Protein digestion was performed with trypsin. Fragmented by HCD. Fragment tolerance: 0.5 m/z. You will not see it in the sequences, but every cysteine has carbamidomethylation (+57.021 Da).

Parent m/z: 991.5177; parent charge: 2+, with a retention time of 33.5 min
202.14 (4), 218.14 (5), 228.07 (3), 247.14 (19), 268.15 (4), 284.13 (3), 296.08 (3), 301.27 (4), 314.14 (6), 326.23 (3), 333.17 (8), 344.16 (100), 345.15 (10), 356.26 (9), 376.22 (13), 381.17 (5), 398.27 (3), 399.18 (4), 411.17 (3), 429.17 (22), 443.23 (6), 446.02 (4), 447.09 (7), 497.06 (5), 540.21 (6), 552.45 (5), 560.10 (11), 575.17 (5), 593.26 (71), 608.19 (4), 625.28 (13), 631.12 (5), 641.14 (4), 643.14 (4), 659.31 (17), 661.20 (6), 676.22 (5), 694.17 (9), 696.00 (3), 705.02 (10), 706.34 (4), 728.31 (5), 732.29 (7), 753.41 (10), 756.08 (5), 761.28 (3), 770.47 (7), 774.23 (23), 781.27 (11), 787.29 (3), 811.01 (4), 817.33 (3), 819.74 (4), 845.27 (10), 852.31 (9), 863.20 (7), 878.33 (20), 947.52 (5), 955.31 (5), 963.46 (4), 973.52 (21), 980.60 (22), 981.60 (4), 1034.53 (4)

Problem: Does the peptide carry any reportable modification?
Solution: No modification to report.

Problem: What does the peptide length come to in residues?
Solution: 18 residues in total.

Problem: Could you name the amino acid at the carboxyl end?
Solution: Glutamate (E)

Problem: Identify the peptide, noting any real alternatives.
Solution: KVKPVSNVQPTDDMVPVE 99%

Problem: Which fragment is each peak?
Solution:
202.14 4 ?
218.14 5 ?
228.07 3 b(2)
247.14 19 y(2)
268.15 4 ?
284.13 3 ?
296.08 3 ?
301.27 4 ?
314.14 6 ?
326.23 3 y(3)-H2O
333.17 8 ?
344.16 100 y(3)
345.15 10 ?
356.26 9 b(3)
376.22 13 ?
381.17 5 ?
398.27 3 ?
399.18 4 ?
411.17 3 ?
429.17 22 ?
443.23 6 y(4)
446.02 4 ?
447.09 7 ?
497.06 5 ?
540.21 6 ?
552.45 5 b(5)
560.10 11 ?
575.17 5 ?
593.26 71 ?
608.19 4 ?
625.28 13 ?
631.12 5 ?
641.14 4 ?
643.14 4 ?
659.31 17 ?
661.20 6 ?
676.22 5 ?
694.17 9 ?
696.00 3 ?
705.02 10 b(13)²⁺
706.34 4 ?
728.31 5 ?
732.29 7 ?
753.41 10 b(7)
756.08 5 ?
761.28 3 ?
770.47 7 ?
774.23 23 ?
781.27 11 ?
787.29 3 ?
811.01 4 ?
817.33 3 ?
819.74 4 ?
845.27 10 ?
852.31 9 ?
863.20 7 ?
878.33 20 ?
947.52 5 ?
955.31 5 ?
963.46 4 b(9)-NH3
973.52 21 ?
980.60 22 b(9)
981.60 4 b(9) iso1
1034.53 4 ?

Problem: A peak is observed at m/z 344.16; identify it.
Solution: m/z 344.16: y(3), the last 3 residues (PVE), charge 1+.

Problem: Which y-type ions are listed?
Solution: y2, y3 and y4.

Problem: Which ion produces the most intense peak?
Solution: The signal at m/z 344.16 is annotated y(3): the last 3 residues (PVE), charge 1+.